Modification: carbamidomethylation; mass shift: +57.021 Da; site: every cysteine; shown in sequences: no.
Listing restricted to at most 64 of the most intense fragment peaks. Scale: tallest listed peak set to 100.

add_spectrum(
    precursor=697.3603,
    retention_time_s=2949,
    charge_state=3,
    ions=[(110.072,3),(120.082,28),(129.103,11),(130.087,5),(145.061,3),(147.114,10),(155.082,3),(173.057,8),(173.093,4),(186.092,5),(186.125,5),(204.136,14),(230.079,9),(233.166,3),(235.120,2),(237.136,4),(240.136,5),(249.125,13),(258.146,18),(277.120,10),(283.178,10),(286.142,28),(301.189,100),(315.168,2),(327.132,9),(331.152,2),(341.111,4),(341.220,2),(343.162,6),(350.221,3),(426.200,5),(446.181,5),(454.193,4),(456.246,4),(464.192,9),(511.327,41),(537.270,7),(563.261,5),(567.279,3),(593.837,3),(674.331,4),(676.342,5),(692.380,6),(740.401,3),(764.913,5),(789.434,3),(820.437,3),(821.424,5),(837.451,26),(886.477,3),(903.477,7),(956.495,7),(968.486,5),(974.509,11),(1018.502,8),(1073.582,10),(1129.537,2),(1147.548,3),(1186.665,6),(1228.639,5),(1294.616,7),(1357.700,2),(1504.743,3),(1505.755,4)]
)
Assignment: DGIFEN[+0.9840]NIIVHPNDPLPGK
Estimated confidence: weak
Also possible: DGIFENN[+0.9840]IIVHPNDPLPGK (weak)
Source protein: Zinc finger and BTB domain-containing protein 39 (ZBTB39, O15060)
What each peak is for the first candidate: 110.072 H immonium, 120.082 F immonium, 129.103 y1-H2O, 130.087 y1-NH3, 145.061 a2, 147.114 y1, 155.082 PG internal, 173.057 b2, 186.125 y2-H2O, 204.136 y2, 230.079 N[+0.9840]N internal, 235.120 HP internal, 237.136 VH internal, 249.125 FE-CO internal, 258.146 a3, 277.120 FE internal, 283.178 y3-H2O, 286.142 b3, 301.189 y3, 327.132 PND internal, 341.220 NII internal, 343.162 N[+0.9840]NI internal, 350.221 IVH internal, 456.246 N[+0.9840]NII internal, 464.192 HPND internal, 511.327 y5, 537.270 PNDPL internal, 593.837 y11++, 740.401 y7, 764.913 y14++, 820.437 y15-H2O++, 837.451 y8, 956.495 y9-H2O, 974.509 y9, 1073.582 y10, 1186.665 y11

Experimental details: Species of origin: Homo sapiens. Cleaved with trypsin. MS2 fragmentation method: HCD.